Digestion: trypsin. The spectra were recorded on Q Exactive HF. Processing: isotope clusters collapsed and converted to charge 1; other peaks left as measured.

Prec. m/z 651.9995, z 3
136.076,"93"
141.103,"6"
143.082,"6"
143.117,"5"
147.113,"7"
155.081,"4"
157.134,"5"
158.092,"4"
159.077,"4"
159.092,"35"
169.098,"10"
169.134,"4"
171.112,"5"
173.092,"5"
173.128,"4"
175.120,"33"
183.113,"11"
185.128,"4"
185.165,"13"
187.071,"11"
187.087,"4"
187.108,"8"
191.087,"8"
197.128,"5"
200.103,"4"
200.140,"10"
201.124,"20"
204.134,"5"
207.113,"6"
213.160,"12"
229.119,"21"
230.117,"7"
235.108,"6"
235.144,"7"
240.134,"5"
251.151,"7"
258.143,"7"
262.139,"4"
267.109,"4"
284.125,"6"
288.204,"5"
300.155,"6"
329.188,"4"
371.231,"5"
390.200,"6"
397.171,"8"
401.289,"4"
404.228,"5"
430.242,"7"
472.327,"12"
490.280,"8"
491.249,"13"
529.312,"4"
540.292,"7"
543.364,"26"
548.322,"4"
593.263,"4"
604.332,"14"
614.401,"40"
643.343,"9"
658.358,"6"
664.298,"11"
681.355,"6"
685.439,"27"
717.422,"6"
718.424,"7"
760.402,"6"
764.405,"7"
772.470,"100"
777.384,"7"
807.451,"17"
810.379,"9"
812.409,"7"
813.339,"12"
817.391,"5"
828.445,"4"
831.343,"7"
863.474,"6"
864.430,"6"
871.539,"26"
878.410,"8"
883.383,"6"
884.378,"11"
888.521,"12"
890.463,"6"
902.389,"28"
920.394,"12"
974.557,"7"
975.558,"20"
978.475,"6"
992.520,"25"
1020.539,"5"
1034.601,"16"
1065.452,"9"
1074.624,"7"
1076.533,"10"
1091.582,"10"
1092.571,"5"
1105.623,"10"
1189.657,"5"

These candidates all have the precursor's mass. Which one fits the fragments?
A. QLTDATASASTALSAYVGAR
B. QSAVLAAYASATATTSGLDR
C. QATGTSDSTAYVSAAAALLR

Pick C, QATGTSDSTAYVSAAAALLR. Looking at matched b and y ions, we get 1 for A, 2 for B and 12 for C.

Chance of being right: 0.99
Peak annotations: 136.076 = imm Y, 143.082 = internal AA, 155.081 = internal AT-18, 157.134 = internal AL-28, 158.092 = y1-17, 159.077 = internal TG, 169.098 = internal VS-18, 173.092 = internal AT, 175.120 = y1, 185.128 = internal AL, 187.108 = internal VS, 200.103 = b2, 207.113 = internal AY-28, 235.108 = internal AY, 240.134 = internal VSA-18, 258.143 = internal VSA, 284.125 = b3-17, 288.204 = y2, 401.289 = y3, 472.327 = y4, 543.364 = y5, 614.401 = y6, 685.439 = y7, 772.470 = y8, 831.343 = b9-18, 871.539 = y9, 902.389 = b10-18, 920.394 = b10, 1034.601 = y10, 1065.452 = b11-18, 1189.657 = y12-17